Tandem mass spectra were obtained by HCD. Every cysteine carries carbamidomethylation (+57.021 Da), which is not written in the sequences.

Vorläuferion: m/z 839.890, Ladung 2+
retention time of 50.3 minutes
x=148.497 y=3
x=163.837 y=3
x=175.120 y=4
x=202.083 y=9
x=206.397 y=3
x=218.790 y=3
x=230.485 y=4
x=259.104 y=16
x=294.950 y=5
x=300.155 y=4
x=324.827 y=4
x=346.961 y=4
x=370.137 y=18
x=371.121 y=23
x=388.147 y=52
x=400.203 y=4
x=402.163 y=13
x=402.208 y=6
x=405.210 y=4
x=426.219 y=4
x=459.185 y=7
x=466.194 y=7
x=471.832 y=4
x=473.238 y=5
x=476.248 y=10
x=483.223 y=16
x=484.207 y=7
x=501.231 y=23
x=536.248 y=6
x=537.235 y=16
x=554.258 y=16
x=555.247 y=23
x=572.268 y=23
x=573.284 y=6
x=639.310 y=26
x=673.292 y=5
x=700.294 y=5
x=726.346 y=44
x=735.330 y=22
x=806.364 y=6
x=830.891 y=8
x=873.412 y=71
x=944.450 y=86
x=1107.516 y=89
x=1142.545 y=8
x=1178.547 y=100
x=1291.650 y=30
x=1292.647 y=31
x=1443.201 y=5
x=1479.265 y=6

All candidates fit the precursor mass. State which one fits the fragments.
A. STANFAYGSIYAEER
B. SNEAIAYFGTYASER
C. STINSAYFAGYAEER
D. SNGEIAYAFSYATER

Best fit: D
Matched fragment ions of the b and y series: 1 for A, 5 for B, 1 for C and 17 for D.

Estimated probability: 0.99
Fragment matches:
175.120 → y1
202.083 → b2
259.104 → b3
300.155 → internal-GEI
370.137 → b4-H2O
371.121 → b4-NH3
388.147 → b4
405.210 → y3
473.238 → a5
476.248 → y4
483.223 → b5-H2O
484.207 → b5-NH3
501.231 → b5
554.258 → y9²⁺
555.247 → b6-NH3
572.268 → b6
639.310 → y5
726.346 → y6
735.330 → b7
806.364 → b8
830.891 → prec-H2O²⁺
873.412 → y7
944.450 → y8
1107.516 → y9
1178.547 → y10